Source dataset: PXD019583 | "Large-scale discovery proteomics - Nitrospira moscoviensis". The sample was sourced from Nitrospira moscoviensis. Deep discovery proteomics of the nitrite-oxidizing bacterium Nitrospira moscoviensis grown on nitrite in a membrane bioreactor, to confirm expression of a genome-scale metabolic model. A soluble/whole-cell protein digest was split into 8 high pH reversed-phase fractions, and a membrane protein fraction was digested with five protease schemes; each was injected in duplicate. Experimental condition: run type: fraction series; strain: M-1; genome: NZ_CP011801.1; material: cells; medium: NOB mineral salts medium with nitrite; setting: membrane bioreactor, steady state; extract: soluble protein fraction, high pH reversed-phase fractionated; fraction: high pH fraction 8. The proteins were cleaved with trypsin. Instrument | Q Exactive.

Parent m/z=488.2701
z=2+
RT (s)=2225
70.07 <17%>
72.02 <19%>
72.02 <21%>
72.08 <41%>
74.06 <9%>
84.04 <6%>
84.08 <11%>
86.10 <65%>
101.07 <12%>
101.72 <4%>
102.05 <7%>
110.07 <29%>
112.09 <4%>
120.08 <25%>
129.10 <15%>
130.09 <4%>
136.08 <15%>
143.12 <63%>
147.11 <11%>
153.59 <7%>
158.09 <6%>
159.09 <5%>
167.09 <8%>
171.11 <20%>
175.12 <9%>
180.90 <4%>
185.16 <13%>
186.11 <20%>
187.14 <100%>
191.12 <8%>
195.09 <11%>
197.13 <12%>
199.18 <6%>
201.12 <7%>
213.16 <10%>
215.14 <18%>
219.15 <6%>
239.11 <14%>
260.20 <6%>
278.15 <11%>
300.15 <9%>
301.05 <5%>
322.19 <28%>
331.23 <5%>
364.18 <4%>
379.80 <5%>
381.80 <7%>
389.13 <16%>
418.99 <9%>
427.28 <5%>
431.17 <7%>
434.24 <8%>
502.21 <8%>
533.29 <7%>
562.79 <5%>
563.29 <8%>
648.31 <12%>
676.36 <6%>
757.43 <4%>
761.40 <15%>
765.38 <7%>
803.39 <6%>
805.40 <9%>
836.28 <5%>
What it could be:
1. TLIDSDAIK - 0.99
Mods: none
Calculated monoisotopic mass: 974.5284 Da
Mass error: -2.8 ppm
Measured neutral mass: 974.526 Da
Stretches of unproven order: T1-L2, S5-D6
Explained peaks: 147.11 [y1], 260.20 [y2], 331.23 [y3], 533.29 [y5], 648.31 [y6], 761.40 [y7], 215.14 [b2], 129.10 [y1-H2O], 130.09 [y1-NH3], 197.13 [b2-H2O], 74.06 [a1], 187.14 [a2], 300.15 [DAI internal], 389.13 [DSDA internal], 431.17 [IDSD internal], 84.08 [immonium K-NH3], 86.10 [immonium L/I]